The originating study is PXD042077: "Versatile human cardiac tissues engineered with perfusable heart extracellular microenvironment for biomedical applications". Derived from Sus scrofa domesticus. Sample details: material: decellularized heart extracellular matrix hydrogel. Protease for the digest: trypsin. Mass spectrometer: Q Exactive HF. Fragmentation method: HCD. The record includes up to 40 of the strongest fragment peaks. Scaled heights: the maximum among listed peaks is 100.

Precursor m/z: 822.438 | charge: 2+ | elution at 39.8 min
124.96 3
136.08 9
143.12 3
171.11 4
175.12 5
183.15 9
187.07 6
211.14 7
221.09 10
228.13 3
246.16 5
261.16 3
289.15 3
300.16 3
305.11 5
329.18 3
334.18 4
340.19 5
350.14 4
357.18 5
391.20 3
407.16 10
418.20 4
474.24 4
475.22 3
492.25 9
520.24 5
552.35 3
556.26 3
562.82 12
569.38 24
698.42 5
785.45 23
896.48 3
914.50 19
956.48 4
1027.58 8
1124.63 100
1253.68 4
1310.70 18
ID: YGIGEPLESEPIIAR (99%)
Mods: none; Formula: C74H118N18O24; Intensity explained: 87%; Order not shown by the fragments: Y1-G2, P11-I13
What each peak is: [(136.08, "Y immonium"), (143.12, "GI-28 internal"), (171.11, "GI internal"), (175.12, "y1"), (183.15, "PL-28 internal"), (187.07, "GE internal"), (211.14, "PL internal"), (221.09, "b2"), (228.13, "GIG internal"), (246.16, "y2"), (300.16, "IGE internal"), (334.18, "b3"), (340.19, "EPL internal"), (357.18, "GIGE internal"), (391.20, "b4"), (492.25, "a5"), (520.24, "b5"), (552.35, "y5-17"), (556.26, "PLESE internal"), (562.82, "y10^2"), (569.38, "y5"), (698.42, "y6"), (785.45, "y7"), (896.48, "y8-18"), (914.50, "y8"), (1027.58, "y9"), (1124.63, "y10"), (1253.68, "y11"), (1310.70, "y12")]